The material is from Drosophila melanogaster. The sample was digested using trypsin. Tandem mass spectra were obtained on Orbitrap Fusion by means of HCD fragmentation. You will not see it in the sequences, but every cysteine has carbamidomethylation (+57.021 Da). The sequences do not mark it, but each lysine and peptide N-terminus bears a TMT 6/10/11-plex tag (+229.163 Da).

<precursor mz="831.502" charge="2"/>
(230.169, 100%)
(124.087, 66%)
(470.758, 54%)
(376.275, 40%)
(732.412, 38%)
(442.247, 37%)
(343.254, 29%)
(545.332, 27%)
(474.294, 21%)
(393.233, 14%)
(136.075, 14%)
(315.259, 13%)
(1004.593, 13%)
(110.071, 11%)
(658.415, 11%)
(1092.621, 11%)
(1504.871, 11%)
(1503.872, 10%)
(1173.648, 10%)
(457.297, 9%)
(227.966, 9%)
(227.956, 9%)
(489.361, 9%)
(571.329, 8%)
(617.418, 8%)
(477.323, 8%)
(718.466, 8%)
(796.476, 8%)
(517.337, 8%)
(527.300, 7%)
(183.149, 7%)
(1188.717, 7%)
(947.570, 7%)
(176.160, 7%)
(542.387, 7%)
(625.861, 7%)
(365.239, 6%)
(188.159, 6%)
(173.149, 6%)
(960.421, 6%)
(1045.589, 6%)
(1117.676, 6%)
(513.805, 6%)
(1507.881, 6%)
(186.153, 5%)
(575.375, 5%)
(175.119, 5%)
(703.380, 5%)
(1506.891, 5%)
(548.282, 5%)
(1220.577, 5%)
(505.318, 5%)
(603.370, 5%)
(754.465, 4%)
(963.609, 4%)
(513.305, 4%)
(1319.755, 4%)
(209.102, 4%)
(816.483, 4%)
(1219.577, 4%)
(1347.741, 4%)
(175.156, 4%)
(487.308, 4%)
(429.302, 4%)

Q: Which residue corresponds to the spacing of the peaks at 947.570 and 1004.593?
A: gap=57.023; residue=glycine (G); residue mass=57.021

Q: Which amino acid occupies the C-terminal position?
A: K (lysine).

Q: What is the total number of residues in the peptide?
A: The peptide is 12 residues long.

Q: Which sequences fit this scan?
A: LMAIGTQTGALK
Probability correct: 99%

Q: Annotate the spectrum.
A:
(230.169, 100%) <tag ion>
(124.087, 66%) <none>
(470.758, 54%) <none>
(376.275, 40%) <y1>
(732.412, 38%) <none>
(442.247, 37%) <none>
(343.254, 29%) <b1>
(545.332, 27%) <b3>
(474.294, 21%) <b2>
(393.233, 14%) <none>
(136.075, 14%) <none>
(315.259, 13%) <a1>
(1004.593, 13%) <y8>
(110.071, 11%) <none>
(658.415, 11%) <b4>
(1092.621, 11%) <none>
(1504.871, 11%) <none>
(1503.872, 10%) <none>
(1173.648, 10%) <b10>
(457.297, 9%) <none>
(227.966, 9%) <none>
(227.956, 9%) <none>
(489.361, 9%) <y2>
(571.329, 8%) <none>
(617.418, 8%) <y4>
(477.323, 8%) <none>
(718.466, 8%) <y5>
(796.476, 8%) <none>
(517.337, 8%) <a3>
(527.300, 7%) <none>
(183.149, 7%) <none>
(1188.717, 7%) <y10>
(947.570, 7%) <y7>
(176.160, 7%) <none>
(542.387, 7%) <y3-H2O>
(625.861, 7%) <none>
(365.239, 6%) <none>
(188.159, 6%) <none>
(173.149, 6%) <none>
(960.421, 6%) <none>
(1045.589, 6%) <b8>
(1117.676, 6%) <y9>
(513.805, 6%) <none>
(1507.881, 6%) <none>
(186.153, 5%) <none>
(575.375, 5%) <none>
(175.119, 5%) <none>
(703.380, 5%) <none>
(1506.891, 5%) <none>
(548.282, 5%) <none>
(1220.577, 5%) <none>
(505.318, 5%) <none>
(603.370, 5%) <none>
(754.465, 4%) <none>
(963.609, 4%) <none>
(513.305, 4%) <none>
(1319.755, 4%) <y11>
(209.102, 4%) <none>
(816.483, 4%) <b6>
(1219.577, 4%) <none>
(1347.741, 4%) <none>
(175.156, 4%) <none>
(487.308, 4%) <none>
(429.302, 4%) <none>

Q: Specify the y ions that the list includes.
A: y1, y2, y4, y5, y7, y8, y9, y10 and y11.

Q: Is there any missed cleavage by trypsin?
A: No missed sites.